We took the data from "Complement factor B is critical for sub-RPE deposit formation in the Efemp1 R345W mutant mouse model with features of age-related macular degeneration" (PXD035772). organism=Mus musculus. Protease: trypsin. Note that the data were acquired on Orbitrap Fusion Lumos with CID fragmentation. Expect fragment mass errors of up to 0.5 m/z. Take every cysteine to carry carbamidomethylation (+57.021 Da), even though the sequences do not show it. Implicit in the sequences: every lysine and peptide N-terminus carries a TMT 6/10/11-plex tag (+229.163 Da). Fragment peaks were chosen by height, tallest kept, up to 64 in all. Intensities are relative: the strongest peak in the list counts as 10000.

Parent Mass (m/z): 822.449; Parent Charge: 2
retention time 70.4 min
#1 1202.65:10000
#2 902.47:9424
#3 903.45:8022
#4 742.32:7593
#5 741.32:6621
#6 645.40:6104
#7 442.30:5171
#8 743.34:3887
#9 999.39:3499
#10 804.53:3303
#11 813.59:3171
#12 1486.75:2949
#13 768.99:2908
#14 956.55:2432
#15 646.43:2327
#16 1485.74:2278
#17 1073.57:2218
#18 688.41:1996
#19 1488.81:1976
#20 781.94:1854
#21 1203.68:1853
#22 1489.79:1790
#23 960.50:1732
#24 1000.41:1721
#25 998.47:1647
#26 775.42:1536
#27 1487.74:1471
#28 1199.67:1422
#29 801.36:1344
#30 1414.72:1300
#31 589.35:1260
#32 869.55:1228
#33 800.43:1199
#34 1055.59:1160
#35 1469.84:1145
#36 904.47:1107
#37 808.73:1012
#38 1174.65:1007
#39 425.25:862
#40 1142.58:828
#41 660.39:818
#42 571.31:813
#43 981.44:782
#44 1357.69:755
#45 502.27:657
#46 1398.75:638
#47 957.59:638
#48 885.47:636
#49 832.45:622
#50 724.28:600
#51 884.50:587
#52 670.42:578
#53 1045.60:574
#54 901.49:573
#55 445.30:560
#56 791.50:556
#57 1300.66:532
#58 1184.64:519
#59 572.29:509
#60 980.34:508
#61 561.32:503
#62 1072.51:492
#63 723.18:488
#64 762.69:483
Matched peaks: 442.30 -> y4+, 741.32 -> y7+ +GLE, 869.55 -> y9+ +GA, 956.55 -> y10+ +S, 1142.58 -> y12+ +SV, 1199.67 -> y13+ +G, 1300.66 -> y14+ +T, 1357.69 -> y15+ +G, 445.30 -> b3+ +GGT, 502.27 -> b4+ +G, 589.35 -> b5+ +S, 688.41 -> b6+ +V, 775.42 -> b7+ +S, 832.45 -> b8+ +G, 960.50 -> b10+ +AG, 1073.57 -> b11+ +L, 1202.65 -> b12+ +E, 1398.75 -> b14+ +PV, 1469.84 -> b15+ +A, 425.25 -> y4-NH3+, 670.42 -> b6-H2O+, 885.47 -> b9-H2O+, 1184.64 -> b12-H2O+, 561.32 -> a5+, 660.39 -> a6+, 1045.60 -> a11+, 1174.65 -> a12+, 571.31 -> y5+ or b5-H2O+, 1055.59 -> y11+ or b11-H2O+, 813.59 -> p-H2O++, 957.59 -> y10+ isotope, 1203.68 -> b12+ isotope
Peptide: GGTGSVSGAGLEPVAR
Confidence in the match: 0.99
Formula: C66[13C]4H119N20[15N]O24; Share of listed intensity explained: 42%; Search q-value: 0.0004; Source protein: Plakophilin-3 (Pkp3, Q9QY23); Protein's organism: Mus musculus; Order taken from the database: P13-V14